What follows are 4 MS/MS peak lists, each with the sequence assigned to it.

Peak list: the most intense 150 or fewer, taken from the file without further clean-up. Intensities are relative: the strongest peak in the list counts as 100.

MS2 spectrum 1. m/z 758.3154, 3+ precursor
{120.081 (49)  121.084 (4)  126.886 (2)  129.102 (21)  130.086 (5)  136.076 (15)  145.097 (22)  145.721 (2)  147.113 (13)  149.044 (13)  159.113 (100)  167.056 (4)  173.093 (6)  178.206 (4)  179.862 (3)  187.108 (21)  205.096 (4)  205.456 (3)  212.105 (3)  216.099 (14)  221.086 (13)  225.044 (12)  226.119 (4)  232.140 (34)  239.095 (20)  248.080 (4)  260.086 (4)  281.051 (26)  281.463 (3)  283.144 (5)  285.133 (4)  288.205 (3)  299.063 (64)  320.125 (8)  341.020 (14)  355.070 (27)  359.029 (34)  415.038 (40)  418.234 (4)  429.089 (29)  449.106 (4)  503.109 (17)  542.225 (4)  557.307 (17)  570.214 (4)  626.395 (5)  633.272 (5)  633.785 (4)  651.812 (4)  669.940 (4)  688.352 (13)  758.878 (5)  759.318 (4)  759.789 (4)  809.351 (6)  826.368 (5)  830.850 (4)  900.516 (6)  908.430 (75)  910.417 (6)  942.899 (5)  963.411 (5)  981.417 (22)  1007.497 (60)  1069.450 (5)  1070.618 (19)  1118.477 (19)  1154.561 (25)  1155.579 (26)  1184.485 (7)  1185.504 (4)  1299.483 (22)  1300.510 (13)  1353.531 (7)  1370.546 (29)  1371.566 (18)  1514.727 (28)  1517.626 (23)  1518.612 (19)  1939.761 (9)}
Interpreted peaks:
- 147.113: y1+
- 826.368: y6+
- 1069.450: y8+
- 1184.485: y9+
- 1370.546: y11+
- 1517.626: y12+
- 1939.761: y16+
- 187.108: b2+
- 129.102: y1-H2O+
- 130.086: y1-NH3+
- 809.351: y6-NH3+
- 1353.531: y11-NH3+
- 1300.510: b12-H2O+
- 159.113: a2+
- 260.086: internal-GDS
- 320.125: internal-FGD
- 120.081: imm. F
- 136.076: imm. Y
- 121.084: imm. F iso1
Possible sequences:
  SVFGDSYFADDNEC(cam)EDFKK - 0.90

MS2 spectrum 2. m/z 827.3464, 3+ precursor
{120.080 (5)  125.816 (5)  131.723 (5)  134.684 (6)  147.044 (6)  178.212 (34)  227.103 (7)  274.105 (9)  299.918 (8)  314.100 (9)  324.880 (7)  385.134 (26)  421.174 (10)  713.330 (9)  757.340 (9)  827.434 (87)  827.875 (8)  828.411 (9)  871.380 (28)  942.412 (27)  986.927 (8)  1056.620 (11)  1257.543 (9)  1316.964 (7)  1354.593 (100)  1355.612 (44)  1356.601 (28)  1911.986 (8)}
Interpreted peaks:
- 757.340: y6+
- 871.380: y7+
- 942.412: y8+
- 1257.543: y10+
- 1354.593: y11+
- 314.100: b3-H2O+
- 385.134: b4-H2O+
- 227.103: internal-PE
- 274.105: internal-SDA
- 421.174: internal-FSAD
- 120.080: imm. F
Possible sequences:
  ESDAMFSADTAPEWANGEVC(cam)HR - 0.90

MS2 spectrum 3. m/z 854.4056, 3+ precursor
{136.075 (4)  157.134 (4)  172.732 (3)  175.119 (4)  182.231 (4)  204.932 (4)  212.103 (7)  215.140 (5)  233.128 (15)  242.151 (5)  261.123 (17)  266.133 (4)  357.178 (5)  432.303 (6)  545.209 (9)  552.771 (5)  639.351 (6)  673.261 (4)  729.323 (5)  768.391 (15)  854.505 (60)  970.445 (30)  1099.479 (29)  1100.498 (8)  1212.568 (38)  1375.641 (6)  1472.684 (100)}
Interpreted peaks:
- 175.119: y1+
- 639.351: y5+
- 768.391: y6+
- 970.445: y8+
- 1099.479: y9+
- 1212.568: y10+
- 1375.641: y11+
- 1472.684: y12+
- 545.209: b5-H2O+
- 729.323: b7-H2O+
- 215.140: internal-TI
- 233.128: internal-PY-CO
- 242.151: internal-IQ
- 261.123: internal-PY
- 136.075: imm. Y
Possible sequences:
  EM(ox)TNAIATIQPYLESDESYTLR - 0.90

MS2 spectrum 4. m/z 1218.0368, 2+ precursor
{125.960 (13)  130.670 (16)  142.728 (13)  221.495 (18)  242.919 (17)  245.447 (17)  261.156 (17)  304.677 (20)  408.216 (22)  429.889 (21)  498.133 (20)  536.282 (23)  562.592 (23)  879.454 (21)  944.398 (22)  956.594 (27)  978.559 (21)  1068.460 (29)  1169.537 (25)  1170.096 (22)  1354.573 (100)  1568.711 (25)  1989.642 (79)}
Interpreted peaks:
- 261.156: y2+
- 408.216: y3+
- 536.282: y4+
- 1068.460: y9+
- 1354.573: y12+
- 1568.711: y14+
Possible sequences:
  IESEYMNLTGQTSDSNEQFNK - 0.90

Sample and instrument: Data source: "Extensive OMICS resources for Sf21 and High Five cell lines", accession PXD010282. Organisms in this study: Spodoptera frugiperda and Trichoplusia ni. Cleavage enzyme: trypsin. Multiply charged fragments may be listed at their singly charged m/z, since the data were charge-deconvoluted.